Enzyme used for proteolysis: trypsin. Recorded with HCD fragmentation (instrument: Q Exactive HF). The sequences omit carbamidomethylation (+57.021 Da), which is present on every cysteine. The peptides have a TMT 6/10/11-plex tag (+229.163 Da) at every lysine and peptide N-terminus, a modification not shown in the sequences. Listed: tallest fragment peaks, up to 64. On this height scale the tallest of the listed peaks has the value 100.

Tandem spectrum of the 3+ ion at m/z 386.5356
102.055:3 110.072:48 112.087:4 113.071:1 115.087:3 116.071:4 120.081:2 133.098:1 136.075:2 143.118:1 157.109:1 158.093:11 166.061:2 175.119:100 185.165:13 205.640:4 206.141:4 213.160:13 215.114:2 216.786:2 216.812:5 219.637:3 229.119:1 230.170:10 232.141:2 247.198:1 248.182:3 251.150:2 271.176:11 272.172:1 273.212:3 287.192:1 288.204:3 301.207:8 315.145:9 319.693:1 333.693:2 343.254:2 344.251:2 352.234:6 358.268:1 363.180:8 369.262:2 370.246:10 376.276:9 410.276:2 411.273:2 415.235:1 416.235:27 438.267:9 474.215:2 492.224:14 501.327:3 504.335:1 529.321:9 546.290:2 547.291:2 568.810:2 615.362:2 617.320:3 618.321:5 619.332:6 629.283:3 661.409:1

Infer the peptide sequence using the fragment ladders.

The neutral mass calculated from the precursor m/z 386.5356 and charge 3+ is 1156.585 Da.

y ladder as read from the C-terminus, with water plus a proton (19.018) as the base:
y1 175.119: +156.101 = R
y2 232.141: +57.022 = G
y3 363.180: +131.039 = M
y4 492.224: +129.044 = E
y5 629.283: +137.059 = H
Taking the last y ion from MH+ leaves 528.31 = perhaps L/I + W, after taking off the terminal +229.16 (order unknown)

The b-ion series, read from the N-terminus, with a start of 1.007 (one proton):
b1 301.207: +300.200 = A with the terminal +229.16
b2 416.235: +115.028 = D
b3 529.321: +113.086 = L/I

The match is ADIHEMGR (calculated mass 1156.586 Da). Telling L from I takes more than these masses.

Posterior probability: 0.99
Peak annotations:
- imm(E), 102.055
- imm(H), 110.072
- imm(R-NH3), 112.087
- y(1)-H2O+, 157.109
- y(1)-NH3+, 158.093
- y(1)+, 175.119
- y(2)-NH3+, 215.114
- int(DI), 229.119
- whole tag, 230.170
- y(2)+, 232.141
- int(IH), 251.150
- a(1)+, 273.212
- b(1)+, 301.207
- y(5)++, 315.145
- b(4)++, 333.693
- y(3)+, 363.180
- b(2)+, 416.235
- y(4)-H2O+, 474.215
- y(4)+, 492.224
- a(3)+, 501.327
- b(3)+, 529.321
- y(5)+, 629.283